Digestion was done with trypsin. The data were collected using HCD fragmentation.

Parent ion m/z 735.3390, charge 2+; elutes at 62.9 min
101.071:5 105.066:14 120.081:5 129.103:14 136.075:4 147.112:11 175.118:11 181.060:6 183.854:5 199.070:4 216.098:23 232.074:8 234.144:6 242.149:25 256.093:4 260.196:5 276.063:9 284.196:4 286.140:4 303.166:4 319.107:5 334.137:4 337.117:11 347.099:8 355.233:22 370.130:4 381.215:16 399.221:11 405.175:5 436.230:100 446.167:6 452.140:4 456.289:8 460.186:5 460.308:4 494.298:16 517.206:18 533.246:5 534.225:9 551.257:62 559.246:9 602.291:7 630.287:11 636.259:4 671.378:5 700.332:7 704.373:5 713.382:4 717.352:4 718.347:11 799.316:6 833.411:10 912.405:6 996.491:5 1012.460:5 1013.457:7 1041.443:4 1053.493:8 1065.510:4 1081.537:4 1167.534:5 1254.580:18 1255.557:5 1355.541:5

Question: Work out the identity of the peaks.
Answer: 147.11: y1, 260.20: y2, 460.31: y4, 704.37: y6, 833.41: y7, 996.49: y8, 1053.49: y9, 1167.53: y10, 1254.58: y11, 216.10: b2, 129.10: y1-H2O, 199.07: b2-NH3, 101.07: immonium Q, 136.08: immonium Y

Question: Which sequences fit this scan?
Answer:
1. SQSNGYEEDSILK [confident, 99%]

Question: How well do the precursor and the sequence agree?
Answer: Calculated m/z 735.3414 implies an error of -3.2 ppm.

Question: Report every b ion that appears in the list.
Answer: b2.

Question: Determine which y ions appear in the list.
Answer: y1, y2, y4, y6, y7, y8, y9, y10 and y11.

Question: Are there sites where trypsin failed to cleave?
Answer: No.